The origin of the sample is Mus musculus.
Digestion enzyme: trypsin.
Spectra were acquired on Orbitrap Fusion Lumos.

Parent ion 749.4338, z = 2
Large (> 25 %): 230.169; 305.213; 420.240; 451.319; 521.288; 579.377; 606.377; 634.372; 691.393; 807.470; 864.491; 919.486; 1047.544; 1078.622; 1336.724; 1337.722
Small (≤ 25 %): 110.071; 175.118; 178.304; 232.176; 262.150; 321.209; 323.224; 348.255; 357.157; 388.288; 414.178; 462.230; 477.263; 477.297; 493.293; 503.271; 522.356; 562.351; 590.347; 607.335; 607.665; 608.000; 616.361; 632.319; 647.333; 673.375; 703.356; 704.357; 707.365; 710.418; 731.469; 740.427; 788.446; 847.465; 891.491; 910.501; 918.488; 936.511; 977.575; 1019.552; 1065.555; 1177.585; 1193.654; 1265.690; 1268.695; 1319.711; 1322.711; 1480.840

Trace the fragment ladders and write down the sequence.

The uncharged mass of the precursor at m/z 749.4338 (2+) is 1496.853 Da.

y ladder from the C-terminus, baseline water + proton = 19.018:
y1 451.319: +432.301 = K(+304.21)
y2 579.377: +128.058 = Q
y3 710.418: +131.041 = M
y4 807.470: +97.052 = P
y5 864.491: +57.021 = G
y6 977.575: +113.084 = L/I
y7 1078.622: +101.047 = T
From the end of the y ladder to the whole peptide (MH+): 419.24 = D with the terminal +304.21

b fragments, read from the N-terminus, starting with one proton (1.007):
b1 420.240: +419.233 = D with the terminal +304.21
b2 521.288: +101.048 = T
b3 634.372: +113.084 = L/I
b4 691.393: +57.021 = G
b5 788.446: +97.053 = P
b6 919.486: +131.040 = M
b7 1047.544: +128.058 = Q
Delta (MH+ - H2O - last b): 432.31 = K(+304.21)

The matched sequence, [TMTpro]-DTLGPMQK[TMTpro], has a theoretical mass of 1496.852 Da. These steps cannot tell L from I.

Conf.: 0.99
Explained peaks:
* 451.319 = y1
* 579.377 = y2
* 710.418 = y3
* 807.470 = y4
* 864.491 = y5
* 977.575 = y6
* 1078.622 = y7
* 420.240 = b1
* 521.288 = b2
* 634.372 = b3
* 691.393 = b4
* 788.446 = b5
* 919.486 = b6
* 1047.544 = b7
* 562.351 = y2-17
* 847.465 = y5-17
* 616.361 = b3-18
* 493.293 = a2
* 606.377 = a3
* 891.491 = a6
* 1019.552 = a7
* 740.427 = prec-18^2+
* 357.157 = int PMQ
* 414.178 = int GPMQ
* 305.213 = cleaved tag